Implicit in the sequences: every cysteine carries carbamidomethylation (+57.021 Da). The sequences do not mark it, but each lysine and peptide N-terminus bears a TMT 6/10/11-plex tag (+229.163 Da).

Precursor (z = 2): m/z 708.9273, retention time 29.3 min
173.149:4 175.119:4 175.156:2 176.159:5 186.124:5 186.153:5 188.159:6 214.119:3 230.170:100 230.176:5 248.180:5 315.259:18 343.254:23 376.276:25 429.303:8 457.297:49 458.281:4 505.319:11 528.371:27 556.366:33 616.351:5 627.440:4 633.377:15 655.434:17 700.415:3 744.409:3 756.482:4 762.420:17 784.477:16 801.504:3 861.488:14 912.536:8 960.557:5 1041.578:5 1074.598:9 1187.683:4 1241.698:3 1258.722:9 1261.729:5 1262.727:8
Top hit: LNVVEQEK
Match probability: 0.99
Precursor error: +0.8 ppm; Backbone bonds with an ion: 7 of 7; Order taken from the database: none
Annotation:
230.170 whole tag
457.297 b(2)
556.366 b(3)
528.371 a(3)
376.276 y(1)
343.254 b(1)
315.259 a(1)
655.434 b(4)
762.420 y(4)
784.477 b(5)
633.377 y(3)
861.488 y(5)
505.319 y(2)
1074.598 y(7)
429.303 a(2)
912.536 b(6)
960.557 y(6)
186.124 internal-NV-28
616.351 y(3)-17
1041.578 b(7)
756.482 a(5)
627.440 a(4)
744.409 y(4)-18
700.415 precursor-17^2
214.119 internal-NV

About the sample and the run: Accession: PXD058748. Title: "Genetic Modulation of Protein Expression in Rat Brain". The sample under study is from Rattus norvegicus. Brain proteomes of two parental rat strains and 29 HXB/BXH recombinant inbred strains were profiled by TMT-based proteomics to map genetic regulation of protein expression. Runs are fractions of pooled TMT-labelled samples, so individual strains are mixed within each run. Sample conditions: material: whole brain. Peptides were produced with trypsin as the protease. Fragment spectra were generated by HCD and measured on Orbitrap Fusion.